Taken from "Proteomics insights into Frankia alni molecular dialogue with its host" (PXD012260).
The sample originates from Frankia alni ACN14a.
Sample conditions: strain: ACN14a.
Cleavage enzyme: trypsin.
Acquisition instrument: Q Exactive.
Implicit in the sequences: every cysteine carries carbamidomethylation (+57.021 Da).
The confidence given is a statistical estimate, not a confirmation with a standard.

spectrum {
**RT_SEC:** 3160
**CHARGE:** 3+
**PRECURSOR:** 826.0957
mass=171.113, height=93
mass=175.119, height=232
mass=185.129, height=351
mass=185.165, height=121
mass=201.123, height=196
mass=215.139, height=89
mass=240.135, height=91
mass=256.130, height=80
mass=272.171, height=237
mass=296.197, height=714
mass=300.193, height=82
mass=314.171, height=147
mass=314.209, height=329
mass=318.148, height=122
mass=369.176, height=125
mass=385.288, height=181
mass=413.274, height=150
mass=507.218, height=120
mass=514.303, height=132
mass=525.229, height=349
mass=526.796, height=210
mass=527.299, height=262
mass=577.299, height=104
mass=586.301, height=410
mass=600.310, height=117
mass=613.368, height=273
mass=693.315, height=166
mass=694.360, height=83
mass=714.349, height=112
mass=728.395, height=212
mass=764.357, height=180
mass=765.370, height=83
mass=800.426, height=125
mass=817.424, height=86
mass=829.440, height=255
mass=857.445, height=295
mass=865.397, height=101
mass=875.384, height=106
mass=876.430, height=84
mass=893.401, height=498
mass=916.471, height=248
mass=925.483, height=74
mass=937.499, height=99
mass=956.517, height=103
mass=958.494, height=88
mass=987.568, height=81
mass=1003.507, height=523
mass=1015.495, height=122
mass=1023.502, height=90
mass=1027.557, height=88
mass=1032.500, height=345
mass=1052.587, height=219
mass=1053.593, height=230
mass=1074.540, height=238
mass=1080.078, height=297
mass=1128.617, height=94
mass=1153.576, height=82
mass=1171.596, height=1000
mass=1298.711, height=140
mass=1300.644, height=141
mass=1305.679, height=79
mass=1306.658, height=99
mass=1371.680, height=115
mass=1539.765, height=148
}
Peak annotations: 175.119: y1 +R, 272.171: y2 +P, 514.303: y4 +EL, 613.368: y5 +V, 728.395: y6 +D, 829.440: y7 +T, 916.471: y8 +S, 1003.507: y9 +S, 1074.540: y10 +A, 1171.596: y11 +P, 586.301: y11++, 1300.644: y12 +E, 1371.680: y13 +A, 1539.765: y15 +PA, 1032.500: y21++, 201.123: b2 +IS, 314.209: b3 +L, 413.274: b4 +V, 937.499: b10, 1305.679: b14, 1153.576: y11-H2O, 577.299: y11-H2O++, 1023.502: y21-H2O++, 296.197: b3-H2O, 240.135: internal PAA, 256.130: internal PAS, 300.193: internal SLV, 369.176: internal EPAA, 525.229: internal PGSGPE
Ranked matches: {"ISLVPGSGPEPAAEPASSTDVELPR": "highly likely"}
PTMs: none; Elemental formula: C107H174N28O39; Calculated mass: 2475.2493 Da; Error: +6.4 ppm; Explained intensity: 57%; Bond coverage: 16 of 24; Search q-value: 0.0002; Source protein: DUF3291 domain-containing protein (FRAAL1903, Q0RPH8); Protein positions: 156-180; Precursor neutral mass: 2475.265 Da; Residues the ladder does not order: I1-S2, P5-E10, P11-A12, E22-L23